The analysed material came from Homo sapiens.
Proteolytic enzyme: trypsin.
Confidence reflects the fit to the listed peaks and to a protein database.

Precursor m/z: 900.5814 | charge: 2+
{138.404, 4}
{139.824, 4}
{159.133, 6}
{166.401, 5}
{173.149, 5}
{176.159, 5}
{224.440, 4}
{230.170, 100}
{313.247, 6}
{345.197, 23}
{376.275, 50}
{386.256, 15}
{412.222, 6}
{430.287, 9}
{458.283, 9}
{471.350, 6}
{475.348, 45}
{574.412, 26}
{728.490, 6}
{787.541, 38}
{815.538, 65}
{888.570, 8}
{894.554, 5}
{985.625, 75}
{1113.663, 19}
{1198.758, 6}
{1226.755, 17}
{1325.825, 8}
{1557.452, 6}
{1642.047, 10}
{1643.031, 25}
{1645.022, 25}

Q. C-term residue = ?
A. Lysine (K)

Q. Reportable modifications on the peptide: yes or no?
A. Yes. To report: a TMT 6/10/11-plex tag on the N-terminus, a TMT 6/10/11-plex tag on K3 and a TMT 6/10/11-plex tag on K10.

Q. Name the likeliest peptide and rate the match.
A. [TMT6plex]-DLK[TMT6plex]PSNIVVK[TMT6plex]
Estimated confidence: confident

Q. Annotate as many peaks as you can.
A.
376.275  y1
475.348  y2
574.412  y3
888.570  y6
985.625  y7
728.490  y9²⁺
345.197  b1
458.283  b2
815.538  b3
1113.663  b6
1226.755  b7
1325.825  b8
430.287  a2
787.541  a3
1198.758  a7
412.222  internal PSNI
471.350  internal LK[TMT6plex]
230.170  cleaved tag

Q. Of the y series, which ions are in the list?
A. y1, y2, y3, y6, y7 and y9.

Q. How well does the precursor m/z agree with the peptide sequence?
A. Calculation gives m/z 900.5817, hence an error of -0.4 ppm.

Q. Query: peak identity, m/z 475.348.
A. The peak at m/z 475.348 is the ion y2, which here means the last 2 residues (VK), charge 1+.